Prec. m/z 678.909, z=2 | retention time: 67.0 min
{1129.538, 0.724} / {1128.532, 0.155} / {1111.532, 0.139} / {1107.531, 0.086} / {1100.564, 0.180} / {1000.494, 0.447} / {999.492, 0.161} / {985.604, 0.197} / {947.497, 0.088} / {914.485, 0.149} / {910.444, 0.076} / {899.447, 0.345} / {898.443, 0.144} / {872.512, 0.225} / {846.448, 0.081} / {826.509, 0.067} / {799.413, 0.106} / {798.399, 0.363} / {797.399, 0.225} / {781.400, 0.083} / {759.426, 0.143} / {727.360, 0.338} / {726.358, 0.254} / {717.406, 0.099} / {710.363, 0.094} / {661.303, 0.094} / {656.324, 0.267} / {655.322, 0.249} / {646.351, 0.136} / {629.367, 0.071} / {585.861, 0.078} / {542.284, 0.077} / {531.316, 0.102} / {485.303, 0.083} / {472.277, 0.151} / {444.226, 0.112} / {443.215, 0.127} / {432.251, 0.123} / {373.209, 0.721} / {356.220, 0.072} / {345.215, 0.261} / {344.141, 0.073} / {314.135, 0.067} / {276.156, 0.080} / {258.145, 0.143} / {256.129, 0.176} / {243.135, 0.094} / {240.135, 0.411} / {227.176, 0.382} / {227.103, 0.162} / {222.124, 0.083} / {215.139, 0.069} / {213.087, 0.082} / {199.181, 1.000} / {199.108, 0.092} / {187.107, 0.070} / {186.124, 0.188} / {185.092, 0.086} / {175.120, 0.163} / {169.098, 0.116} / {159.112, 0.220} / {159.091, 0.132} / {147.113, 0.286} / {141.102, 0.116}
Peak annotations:
147.113 → y1
345.215 → y3
872.512 → y8
159.112 → a2
985.604 → y9
759.426 → y7
646.351 → y6
432.251 → y4
169.098 → b2-H2O
531.316 → y5
485.303 → b4
585.861 → y10(2+)
629.367 → y11(2+)
187.107 → b2
826.509 → b7
Rank 1: VSK[Carbamidomethyl]LLLDVSPTK (0.90)
Elemental formula: C61H109N15O19
Calculated monoisotopic mass: 1355.8024 Da
Explained intensity: 18%
Order taken from the database: P10-T11

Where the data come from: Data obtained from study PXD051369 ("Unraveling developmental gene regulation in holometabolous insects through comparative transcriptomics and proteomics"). The sample was obtained from Bombyx mori. Recorded for this sample: material: whole animal; time: pupa, day 3 post-pupation; stage: pupa. Protease used: trypsin. Acquisition details: instrument Orbitrap Exploris 480, fragmentation HCD.